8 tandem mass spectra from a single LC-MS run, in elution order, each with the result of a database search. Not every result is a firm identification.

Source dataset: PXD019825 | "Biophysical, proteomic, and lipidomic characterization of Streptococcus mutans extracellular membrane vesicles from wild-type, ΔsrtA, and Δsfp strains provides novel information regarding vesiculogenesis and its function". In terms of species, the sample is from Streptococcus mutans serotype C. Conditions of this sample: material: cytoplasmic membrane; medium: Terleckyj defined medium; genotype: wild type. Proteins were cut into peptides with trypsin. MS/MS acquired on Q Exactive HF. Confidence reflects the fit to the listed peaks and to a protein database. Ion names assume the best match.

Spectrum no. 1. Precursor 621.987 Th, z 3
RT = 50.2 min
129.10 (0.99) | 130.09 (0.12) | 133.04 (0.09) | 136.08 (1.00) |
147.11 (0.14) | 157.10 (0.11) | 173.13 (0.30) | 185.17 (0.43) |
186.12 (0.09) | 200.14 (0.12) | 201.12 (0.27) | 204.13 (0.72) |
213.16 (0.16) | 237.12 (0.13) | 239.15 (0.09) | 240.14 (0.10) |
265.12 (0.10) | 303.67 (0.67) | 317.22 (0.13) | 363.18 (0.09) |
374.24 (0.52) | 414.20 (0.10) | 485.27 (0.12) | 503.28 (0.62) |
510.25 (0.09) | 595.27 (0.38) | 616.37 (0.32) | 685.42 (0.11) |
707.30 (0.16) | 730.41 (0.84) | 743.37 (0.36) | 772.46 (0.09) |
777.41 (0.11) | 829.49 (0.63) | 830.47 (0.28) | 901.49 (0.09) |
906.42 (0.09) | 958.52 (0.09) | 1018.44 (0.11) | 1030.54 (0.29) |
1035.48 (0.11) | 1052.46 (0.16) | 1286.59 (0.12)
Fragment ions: y1 +K (147.11), y2 +G (204.13), y3 +L (317.22), y4 +G (374.24), y5 +E (503.28), y6 +I (616.37), y7 +N (730.41), y8 +V (829.49), y9 +E (958.52), b2 +VT (201.12), b7 (743.37), b8 +Y (906.42), b9 +E (1035.48), y1-H2O (129.10), y1-NH3 (130.09), y2-H2O (186.12), y5-H2O (485.27), b7-H2O++ (363.18), b9-NH3 (1018.44), a2 (173.13), NIEG internal (414.20), Y immonium (136.08)
Best hit: VTQKN[Deamidated]GNYEVNIEGLGK (leaning); or VTQKNGN[Deamidated]YEVNIEGLGK (doubtful); or VTQ[Deamidated]KNGNYEVNIEGLGK (doubtful)

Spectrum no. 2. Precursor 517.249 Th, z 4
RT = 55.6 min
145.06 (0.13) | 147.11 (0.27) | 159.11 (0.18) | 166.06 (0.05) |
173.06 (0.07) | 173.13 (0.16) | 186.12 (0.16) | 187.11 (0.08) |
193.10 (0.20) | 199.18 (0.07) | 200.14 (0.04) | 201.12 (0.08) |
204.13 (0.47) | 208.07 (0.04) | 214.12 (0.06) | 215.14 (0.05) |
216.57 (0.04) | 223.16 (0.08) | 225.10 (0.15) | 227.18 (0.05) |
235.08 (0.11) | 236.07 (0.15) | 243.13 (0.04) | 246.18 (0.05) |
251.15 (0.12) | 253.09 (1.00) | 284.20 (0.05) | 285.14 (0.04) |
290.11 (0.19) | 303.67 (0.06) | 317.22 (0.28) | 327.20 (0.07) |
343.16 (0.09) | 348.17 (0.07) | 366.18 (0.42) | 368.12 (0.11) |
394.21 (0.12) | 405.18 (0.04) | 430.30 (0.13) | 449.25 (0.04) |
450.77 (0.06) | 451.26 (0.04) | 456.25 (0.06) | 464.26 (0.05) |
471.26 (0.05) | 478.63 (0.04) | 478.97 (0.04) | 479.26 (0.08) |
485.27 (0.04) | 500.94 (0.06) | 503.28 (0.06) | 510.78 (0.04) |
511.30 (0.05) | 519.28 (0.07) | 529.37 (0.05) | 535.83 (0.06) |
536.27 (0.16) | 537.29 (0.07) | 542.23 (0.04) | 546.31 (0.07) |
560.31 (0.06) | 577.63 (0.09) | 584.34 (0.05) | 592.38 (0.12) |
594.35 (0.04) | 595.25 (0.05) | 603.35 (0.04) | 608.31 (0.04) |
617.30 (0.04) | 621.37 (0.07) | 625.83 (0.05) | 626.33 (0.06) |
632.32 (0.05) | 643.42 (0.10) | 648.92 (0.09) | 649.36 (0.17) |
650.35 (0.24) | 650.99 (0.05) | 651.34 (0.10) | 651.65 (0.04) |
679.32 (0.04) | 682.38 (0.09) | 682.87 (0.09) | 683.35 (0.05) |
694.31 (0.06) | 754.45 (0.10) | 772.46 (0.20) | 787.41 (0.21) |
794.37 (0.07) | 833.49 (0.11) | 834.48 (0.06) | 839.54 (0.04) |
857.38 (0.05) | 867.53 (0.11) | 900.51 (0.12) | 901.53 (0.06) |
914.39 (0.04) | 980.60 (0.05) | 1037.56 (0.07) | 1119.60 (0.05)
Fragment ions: y1 +K (147.11), y2 +V (246.18), y4 +EQ (503.28), y5 +F (650.35), y6 +H (787.41), y6++ (394.21), y8 +HL (1037.56), y8++ (519.28), y10++ +NV (625.83), y11++ +I (682.38), y12+++ +H (500.94), y14+++ +DD (577.63), y16+++ +GY (650.99), b2 +N[Deamidated]G (173.06), y4-H2O (485.27), y9-NH3 (1119.60), y9-NH3++ (560.31), a2 (145.06)
Best hit: N[Deamidated]GYDDHINVHLHFEQVK (fairly confident)
Mods: deamidation on N1
Organism: Streptococcus mutans

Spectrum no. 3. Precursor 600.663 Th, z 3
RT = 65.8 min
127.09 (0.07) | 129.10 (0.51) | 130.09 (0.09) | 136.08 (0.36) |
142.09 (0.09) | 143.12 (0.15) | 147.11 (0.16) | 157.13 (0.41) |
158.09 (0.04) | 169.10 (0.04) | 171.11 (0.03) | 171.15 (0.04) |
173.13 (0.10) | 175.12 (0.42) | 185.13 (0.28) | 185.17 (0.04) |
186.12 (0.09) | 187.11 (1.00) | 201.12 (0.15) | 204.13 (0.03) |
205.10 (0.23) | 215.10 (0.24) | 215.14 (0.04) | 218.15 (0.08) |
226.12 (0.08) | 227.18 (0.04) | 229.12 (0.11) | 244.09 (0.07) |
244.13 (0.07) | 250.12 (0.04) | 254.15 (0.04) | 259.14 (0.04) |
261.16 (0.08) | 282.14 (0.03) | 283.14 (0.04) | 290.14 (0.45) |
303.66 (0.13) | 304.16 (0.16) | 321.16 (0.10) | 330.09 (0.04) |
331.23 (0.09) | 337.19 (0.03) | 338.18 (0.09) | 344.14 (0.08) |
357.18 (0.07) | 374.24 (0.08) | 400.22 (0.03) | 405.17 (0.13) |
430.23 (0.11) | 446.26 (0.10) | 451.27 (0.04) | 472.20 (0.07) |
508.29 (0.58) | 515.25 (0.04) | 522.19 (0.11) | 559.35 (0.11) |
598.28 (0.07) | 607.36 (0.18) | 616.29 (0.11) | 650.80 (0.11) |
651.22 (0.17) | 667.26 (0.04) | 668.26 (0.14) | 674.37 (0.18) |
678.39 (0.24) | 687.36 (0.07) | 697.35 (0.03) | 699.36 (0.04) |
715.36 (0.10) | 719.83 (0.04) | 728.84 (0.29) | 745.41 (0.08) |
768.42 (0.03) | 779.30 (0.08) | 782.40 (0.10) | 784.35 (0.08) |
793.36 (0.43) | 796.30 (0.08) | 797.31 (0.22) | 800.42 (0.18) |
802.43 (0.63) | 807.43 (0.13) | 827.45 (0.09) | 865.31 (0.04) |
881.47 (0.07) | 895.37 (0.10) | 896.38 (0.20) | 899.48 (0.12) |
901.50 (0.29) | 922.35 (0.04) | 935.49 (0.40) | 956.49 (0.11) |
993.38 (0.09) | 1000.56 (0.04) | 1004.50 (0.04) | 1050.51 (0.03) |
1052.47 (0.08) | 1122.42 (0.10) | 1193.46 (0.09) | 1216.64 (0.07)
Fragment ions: y1 +K (147.11), y2 +A (218.15), y3 +L (331.23), y4 +D (446.26), y5 +I (559.35), y6 +D (674.37), y7 +A (745.41), y8 +G (802.43), y9 +V (901.50), y10 +V (1000.56), y12 +DT (1216.64), b2 +AL (185.13), b7 (699.36), b8 +T (800.42), b9 +V (899.48), b17++ (827.45), y1-H2O (129.10), y1-NH3 (130.09), y2-NH3 (201.12), b8-H2O (782.40), b9-H2O (881.47), a2 (157.13), GAD internal (244.09), DID internal (344.14), GADI internal (357.18), VN[Deamidated]GK internal (400.22)
Best hit: ALVN[Deamidated]GKDTVVGADIDLAK (fairly confident)
Mods: deamidation on N4
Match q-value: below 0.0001
Organism: Streptococcus mutans

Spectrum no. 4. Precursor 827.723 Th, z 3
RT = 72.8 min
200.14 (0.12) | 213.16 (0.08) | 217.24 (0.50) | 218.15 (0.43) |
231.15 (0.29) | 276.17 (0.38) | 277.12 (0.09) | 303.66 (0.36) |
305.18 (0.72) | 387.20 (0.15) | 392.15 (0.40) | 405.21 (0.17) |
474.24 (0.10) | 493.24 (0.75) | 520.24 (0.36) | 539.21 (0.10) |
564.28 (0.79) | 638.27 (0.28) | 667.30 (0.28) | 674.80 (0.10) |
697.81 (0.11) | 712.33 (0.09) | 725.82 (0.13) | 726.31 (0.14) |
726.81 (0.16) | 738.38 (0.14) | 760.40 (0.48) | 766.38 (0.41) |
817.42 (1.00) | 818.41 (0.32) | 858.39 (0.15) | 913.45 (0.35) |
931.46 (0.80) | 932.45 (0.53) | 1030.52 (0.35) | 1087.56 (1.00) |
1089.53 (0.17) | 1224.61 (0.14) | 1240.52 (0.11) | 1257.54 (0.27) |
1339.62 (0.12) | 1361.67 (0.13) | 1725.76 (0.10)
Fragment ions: y2 +AK (218.15), y3 +S (305.18), y5 +GM (493.24), y6 +A (564.28), y8 +PV (760.40), y9 +G (817.42), y10 +N (931.46), y12 +GV (1087.56), y13 +H (1224.61), y17++ (858.39), b2 +KF (276.17), b3 +E (405.21), b4 +D (520.24), b5 +F (667.30), b6 +V (766.38), b7 +F (913.45), b10 +NDN[Deamidated] (1257.54), b11++ +H (697.81), b12++ +G (726.31), y2-H2O (200.14), b3-H2O (387.20), b10-NH3 (1240.52), a6 (738.38), FE internal (277.12), FED internal (392.15), FEDF internal (539.21), b12++ isotope (726.81)
Best hit: KFEDFVFNDN[Deamidated]HGVNGPVAGMSAK (tentative); or KFEDFVFN[Deamidated]DNHGVNGPVAGMSAK (tentative)
Organism: Streptococcus mutans

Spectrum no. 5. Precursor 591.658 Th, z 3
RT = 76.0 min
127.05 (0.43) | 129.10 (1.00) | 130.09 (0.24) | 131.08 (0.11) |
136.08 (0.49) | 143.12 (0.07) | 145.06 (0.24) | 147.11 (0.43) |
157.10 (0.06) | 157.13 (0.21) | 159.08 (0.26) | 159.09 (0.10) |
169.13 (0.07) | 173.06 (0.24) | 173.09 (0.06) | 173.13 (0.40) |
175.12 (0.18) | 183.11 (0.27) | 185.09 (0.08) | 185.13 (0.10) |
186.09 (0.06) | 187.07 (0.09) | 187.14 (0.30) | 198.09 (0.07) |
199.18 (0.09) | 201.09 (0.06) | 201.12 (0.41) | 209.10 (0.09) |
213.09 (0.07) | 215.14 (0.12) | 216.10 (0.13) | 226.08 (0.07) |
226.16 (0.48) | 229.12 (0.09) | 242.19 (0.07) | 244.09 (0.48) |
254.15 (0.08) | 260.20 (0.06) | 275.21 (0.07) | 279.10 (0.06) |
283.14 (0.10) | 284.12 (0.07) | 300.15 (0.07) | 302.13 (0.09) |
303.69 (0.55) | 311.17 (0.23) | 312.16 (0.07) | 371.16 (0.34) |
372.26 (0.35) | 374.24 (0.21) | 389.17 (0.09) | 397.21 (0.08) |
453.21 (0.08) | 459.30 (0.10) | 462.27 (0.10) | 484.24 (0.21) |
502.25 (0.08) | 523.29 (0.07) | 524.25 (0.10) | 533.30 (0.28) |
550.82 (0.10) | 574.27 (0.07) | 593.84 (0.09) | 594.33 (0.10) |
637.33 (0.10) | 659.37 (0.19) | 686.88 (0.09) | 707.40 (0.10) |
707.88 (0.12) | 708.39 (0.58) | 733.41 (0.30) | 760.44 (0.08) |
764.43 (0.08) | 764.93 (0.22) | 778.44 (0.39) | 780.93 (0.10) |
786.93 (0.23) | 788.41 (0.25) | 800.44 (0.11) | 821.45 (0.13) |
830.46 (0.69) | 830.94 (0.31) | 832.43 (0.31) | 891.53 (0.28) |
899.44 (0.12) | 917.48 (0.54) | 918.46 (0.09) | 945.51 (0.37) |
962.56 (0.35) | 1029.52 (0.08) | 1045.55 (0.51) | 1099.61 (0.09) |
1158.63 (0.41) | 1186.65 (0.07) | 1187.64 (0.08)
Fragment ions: y1 +K (147.11), y2 +L (260.20), y3 +N (374.24), y6 +GLD (659.37), y7 +Q[Deamidated] (788.41), y9 +KE (1045.55), y9++ (523.29), y10 +I (1158.63), y12++ +TI (686.88), y14++ +AE (786.93), y15++ +S (830.46), b2 +IS (201.12), b5 +AET (502.25), y1-H2O (129.10), y1-NH3 (130.09), y2-H2O (242.19), y8-H2O (899.44), y15-H2O++ (821.45), b2-H2O (183.11), b3-H2O (254.15), b5-H2O (484.24), a2 (173.13), AET-H2O internal (284.12), Q[Deamidated]GL internal (300.15), AET internal (302.13), SAET internal (389.17)
Best hit: ISAETIIKEQ[Deamidated]GLDNLK (confident)
Mods: deamidation on Q10
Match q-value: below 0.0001

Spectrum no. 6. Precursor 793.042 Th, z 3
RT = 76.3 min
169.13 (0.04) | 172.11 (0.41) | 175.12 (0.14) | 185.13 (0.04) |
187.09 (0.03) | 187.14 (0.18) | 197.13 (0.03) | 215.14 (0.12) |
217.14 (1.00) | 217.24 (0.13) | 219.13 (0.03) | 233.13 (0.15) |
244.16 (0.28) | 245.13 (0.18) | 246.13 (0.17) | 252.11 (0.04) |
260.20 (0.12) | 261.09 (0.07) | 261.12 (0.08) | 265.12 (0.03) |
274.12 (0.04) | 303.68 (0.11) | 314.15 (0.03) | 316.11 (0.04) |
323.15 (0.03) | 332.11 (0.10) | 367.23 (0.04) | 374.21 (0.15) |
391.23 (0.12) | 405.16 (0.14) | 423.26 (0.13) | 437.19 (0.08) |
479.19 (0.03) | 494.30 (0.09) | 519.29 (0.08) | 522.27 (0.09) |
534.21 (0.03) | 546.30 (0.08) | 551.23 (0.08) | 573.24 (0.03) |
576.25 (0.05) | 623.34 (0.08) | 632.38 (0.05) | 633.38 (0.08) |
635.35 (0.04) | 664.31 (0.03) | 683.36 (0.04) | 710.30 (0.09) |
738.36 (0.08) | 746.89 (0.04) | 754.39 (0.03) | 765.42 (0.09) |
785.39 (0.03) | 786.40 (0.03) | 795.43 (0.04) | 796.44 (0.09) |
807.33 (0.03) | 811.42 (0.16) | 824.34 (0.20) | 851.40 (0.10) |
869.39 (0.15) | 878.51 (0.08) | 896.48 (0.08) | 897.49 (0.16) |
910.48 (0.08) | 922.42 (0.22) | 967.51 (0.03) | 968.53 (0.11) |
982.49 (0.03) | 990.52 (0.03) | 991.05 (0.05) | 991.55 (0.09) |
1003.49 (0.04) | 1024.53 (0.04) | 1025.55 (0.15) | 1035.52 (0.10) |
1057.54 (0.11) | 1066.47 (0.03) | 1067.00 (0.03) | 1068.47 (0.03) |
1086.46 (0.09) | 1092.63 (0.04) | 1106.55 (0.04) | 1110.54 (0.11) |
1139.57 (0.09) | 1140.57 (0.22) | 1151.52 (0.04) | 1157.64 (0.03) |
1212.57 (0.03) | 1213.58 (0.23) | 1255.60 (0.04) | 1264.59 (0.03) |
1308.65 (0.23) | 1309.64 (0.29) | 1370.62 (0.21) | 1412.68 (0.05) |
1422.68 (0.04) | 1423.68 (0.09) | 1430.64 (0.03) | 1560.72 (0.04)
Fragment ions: y2 +LK (260.20), y3 +Y (423.26), y4 +A (494.30), y5 +E (623.34), y6 +D (738.36), y7 +M (869.39), y8 +I (982.49), y10 +GA (1110.54), y12 +PT (1308.65), y13 +N (1422.68), b2 +MI (245.13), b3 +C[Carbamidomethyl] (405.16), b9 (1068.47), y7-H2O (851.40), y9-H2O (1035.52), a2 (217.14), DEA internal (316.11), NAH internal (323.15), NNAH internal (437.19), y12 isotope (1309.64), y13 isotope (1423.68)
Best hit: MIC[Carbamidomethyl]INNAHNPTGAIMDEAYLK as its M+1 isotope (leaning); or MIC[Carbamidomethyl]INNAHN[Deamidated]PTGAIMDEAYLK (doubtful)
Organism: Streptococcus mutans

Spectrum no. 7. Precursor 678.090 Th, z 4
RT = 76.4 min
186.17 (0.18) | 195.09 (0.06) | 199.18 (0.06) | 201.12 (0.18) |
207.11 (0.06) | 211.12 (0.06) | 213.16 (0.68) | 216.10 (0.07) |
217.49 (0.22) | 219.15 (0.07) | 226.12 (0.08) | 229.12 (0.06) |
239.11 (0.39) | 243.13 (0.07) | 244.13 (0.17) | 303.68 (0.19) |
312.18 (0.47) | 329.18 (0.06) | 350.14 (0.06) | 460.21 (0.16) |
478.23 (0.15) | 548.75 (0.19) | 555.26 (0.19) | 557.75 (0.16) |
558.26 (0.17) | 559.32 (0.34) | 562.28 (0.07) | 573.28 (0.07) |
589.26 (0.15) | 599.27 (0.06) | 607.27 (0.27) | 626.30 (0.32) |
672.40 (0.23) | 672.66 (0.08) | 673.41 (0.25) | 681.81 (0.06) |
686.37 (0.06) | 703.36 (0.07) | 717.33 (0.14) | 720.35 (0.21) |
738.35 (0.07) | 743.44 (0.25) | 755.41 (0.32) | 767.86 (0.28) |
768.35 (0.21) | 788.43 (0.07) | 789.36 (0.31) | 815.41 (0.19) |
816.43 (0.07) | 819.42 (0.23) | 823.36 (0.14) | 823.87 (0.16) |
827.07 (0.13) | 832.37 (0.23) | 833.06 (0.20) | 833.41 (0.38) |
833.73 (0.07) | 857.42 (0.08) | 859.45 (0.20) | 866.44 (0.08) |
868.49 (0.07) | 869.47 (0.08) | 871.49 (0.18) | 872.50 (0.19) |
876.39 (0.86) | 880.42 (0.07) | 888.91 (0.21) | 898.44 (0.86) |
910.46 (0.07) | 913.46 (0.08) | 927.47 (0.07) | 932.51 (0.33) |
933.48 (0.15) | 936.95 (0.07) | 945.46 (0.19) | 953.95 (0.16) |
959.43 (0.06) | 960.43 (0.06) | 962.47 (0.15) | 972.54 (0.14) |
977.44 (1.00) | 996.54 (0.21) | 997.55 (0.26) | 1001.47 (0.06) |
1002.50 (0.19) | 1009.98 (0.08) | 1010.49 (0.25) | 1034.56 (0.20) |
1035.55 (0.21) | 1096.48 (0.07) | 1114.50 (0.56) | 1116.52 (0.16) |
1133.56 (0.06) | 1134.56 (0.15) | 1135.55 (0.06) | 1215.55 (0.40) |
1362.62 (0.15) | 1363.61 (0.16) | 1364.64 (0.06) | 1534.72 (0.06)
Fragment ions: y2 +HR (312.18), y4 +NE (555.26), y5 +A (626.30), y6 +Y (789.36), y7 +S (876.39), y8 +T (977.44), y9 +H (1114.50), y9++ (557.75), y10 +T (1215.55), y11 +F (1362.62), y11++ (681.81), y12++ +A (717.33), y13++ +T (767.86), y14++ +E (832.37), y15++ +L (888.91), y16++ +L (945.46), y17++ +E (1009.98), b2 +IV (213.16), b5 +FSD (562.28), b7 +KE (819.42), b8 +L (932.51), b20++ (1134.56), y8-H2O (959.43), y9-H2O (1096.48), y9-H2O++ (548.75), y10-H2O++ (599.27), y14-H2O++ (823.36), y14-NH3++ (823.87), y16-NH3++ (936.95), y17-NH3++ (1001.47), TH-CO internal (211.12), TH internal (239.11), EL internal (243.13), DK internal (244.13), FSD internal (350.14), FSDK internal (478.23), y8-H2O isotope (960.43), y17++ isotope (1010.49)
Best hit: IVFSDKELLETAFTHTSYANEHR as its M+1 isotope (confident)
Mods: none
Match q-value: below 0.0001
Organism: Streptococcus mutans

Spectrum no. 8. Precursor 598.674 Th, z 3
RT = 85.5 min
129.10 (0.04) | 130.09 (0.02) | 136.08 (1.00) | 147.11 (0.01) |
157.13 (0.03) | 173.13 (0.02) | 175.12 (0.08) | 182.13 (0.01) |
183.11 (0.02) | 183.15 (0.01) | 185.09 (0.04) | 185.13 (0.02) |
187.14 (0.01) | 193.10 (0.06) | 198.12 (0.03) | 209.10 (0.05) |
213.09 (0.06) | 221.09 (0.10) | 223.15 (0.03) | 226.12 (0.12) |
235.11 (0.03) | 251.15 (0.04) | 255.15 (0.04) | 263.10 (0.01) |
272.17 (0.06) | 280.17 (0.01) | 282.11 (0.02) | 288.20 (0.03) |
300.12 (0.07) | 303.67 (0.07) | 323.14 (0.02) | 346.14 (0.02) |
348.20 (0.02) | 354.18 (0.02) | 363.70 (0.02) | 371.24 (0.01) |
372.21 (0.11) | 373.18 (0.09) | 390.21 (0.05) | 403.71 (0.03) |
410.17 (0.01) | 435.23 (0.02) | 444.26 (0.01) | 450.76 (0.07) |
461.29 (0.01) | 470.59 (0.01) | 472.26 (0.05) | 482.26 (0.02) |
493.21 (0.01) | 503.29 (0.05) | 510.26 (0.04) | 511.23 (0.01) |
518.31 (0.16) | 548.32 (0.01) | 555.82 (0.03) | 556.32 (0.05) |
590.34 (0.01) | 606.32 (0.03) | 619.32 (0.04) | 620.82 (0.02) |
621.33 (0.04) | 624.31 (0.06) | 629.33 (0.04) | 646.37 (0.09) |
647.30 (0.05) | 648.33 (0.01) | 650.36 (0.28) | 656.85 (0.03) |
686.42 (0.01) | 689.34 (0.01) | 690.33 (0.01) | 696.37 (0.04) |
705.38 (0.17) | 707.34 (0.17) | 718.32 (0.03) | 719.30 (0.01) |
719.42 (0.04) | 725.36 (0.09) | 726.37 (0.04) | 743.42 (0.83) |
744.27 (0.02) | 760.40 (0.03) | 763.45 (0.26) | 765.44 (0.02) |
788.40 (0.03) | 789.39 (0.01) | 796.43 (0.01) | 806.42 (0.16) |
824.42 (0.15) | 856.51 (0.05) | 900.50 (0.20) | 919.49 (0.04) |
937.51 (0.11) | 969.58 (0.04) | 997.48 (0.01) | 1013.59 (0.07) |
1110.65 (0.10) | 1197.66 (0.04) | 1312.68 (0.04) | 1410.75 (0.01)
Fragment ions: y1 +R (175.12), y2 +P (272.17), y3 +V (371.24), y4 +F (518.31), y5 +Q (646.37), y6 +P (743.42), y6++ (372.21), y8 +LI (969.58), b2 +AH (209.10), b3 +N (323.14), b4 +S (410.17), b5 +T (511.23), b6 +L (624.31), b7 +T (725.36), b8 +V (824.42), b9 +L (937.51), y2-NH3 (255.15), y5-NH3 (629.33), y6-NH3++ (363.70), b5-H2O (493.21), b7-H2O (707.34), b7-H2O++ (354.18), b8-H2O (806.42), b8-H2O++ (403.71), b9-H2O (919.49), a8 (796.43), PQF internal (373.18), PQFV internal (472.26)
Best hit: AHNSTLTVLIPQFVPR as its M+1 isotope (confident)
Mods: none
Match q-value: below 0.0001
Organism: Streptococcus mutans